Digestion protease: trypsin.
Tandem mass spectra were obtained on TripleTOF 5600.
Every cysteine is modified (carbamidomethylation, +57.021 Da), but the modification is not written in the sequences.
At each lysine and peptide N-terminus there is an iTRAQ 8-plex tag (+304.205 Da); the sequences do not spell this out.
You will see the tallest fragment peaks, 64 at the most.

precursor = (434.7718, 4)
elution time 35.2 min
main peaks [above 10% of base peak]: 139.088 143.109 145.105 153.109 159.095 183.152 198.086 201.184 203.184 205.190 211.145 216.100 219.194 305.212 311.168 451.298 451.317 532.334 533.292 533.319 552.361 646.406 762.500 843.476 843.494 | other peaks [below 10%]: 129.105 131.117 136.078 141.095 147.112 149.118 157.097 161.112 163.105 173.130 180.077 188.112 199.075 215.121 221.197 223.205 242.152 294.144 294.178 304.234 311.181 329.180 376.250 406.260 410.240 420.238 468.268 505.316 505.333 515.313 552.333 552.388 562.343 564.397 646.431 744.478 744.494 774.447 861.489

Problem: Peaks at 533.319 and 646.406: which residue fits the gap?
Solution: That is a gap of 113.087, so it matches leucine or isoleucine (L/I) (residue mass 113.084).

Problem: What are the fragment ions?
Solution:
m/z 451.317: y1
m/z 552.361: y2
m/z 762.500: y4
m/z 533.319: b2
m/z 646.406: b3
m/z 861.489: b5
m/z 744.494: y4-H2O
m/z 515.313: b2-H2O
m/z 843.494: b5-H2O
m/z 406.260: a1
m/z 505.333: a2
m/z 311.168: internal-LQS-H2O
m/z 329.180: internal-LQS
m/z 305.212: cleaved tag

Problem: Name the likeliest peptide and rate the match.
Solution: EVLQSLPLTK
Match confidence: 99%

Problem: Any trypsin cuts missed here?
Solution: Zero missed sites.

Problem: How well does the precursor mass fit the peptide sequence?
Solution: theoretical_mz=434.7749; error=-7.1 ppm.

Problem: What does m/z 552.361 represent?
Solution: Peak m/z 552.361 -> y2: the last 2 residues (TK), charge 1+.